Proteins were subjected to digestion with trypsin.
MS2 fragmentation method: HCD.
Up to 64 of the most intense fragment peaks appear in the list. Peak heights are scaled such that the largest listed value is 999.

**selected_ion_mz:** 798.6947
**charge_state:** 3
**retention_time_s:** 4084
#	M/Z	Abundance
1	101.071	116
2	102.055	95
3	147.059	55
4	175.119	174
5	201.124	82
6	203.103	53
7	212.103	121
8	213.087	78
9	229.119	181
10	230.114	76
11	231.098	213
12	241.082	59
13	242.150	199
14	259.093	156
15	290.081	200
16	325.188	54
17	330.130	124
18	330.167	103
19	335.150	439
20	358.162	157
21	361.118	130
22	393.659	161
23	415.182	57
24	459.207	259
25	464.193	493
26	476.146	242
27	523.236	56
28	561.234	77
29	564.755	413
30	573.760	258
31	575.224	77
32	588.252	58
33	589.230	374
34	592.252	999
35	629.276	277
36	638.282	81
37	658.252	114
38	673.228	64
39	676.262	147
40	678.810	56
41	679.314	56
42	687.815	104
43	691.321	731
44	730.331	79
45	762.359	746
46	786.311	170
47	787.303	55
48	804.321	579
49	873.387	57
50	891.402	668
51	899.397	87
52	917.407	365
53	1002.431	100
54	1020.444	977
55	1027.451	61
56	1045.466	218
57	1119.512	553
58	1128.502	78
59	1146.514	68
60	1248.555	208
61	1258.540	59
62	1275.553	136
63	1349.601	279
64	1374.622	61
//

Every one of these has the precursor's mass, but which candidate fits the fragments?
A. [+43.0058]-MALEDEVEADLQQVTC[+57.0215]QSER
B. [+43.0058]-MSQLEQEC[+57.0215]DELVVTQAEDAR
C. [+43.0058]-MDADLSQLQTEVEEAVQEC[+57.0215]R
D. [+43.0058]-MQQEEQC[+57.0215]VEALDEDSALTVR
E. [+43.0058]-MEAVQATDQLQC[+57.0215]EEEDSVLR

Candidate C.

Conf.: 99%
Labelled peaks:
- immonium Q, 101.071
- immonium E, 102.055
- a1, 147.059
- y1, 175.119
- int. LS, 201.124
- int. TE-CO, 203.103
- int. QT-H2O, 212.103
- int. TE-H2O, 213.087
- int. DL, 229.119
- int. QT, 230.114
- int. TE, 231.098
- int. EE-H2O, 241.082
- int. QL, 242.150
- int. EE, 259.093
- b2, 290.081
- int. EEA, 330.130
- int. TEV, 330.167
- y2, 335.150
- int. EVE, 358.162
- b3, 361.118
- int. DADL, 415.182
- int. TEVE, 459.207
- y3, 464.193
- b4, 476.146
- a5, 561.234
- y4-NH3, 575.224
- b5, 589.230
- y4, 592.252
- b6-H2O, 658.252
- b6, 676.262
- y5, 691.321
- y12-H2O++, 730.331
- y6, 762.359
- b7-H2O, 786.311
- b7, 804.321
- y7-H2O, 873.387
- y7, 891.402
- b8-H2O, 899.397
- b8, 917.407
- y8-H2O, 1002.431
- y8, 1020.444
- b9-H2O, 1027.451
- b9, 1045.466
- y9, 1119.512
- b10-H2O, 1128.502
- b10, 1146.514
- y10, 1248.555
- b11, 1275.553
- y11, 1349.601
- b12, 1374.622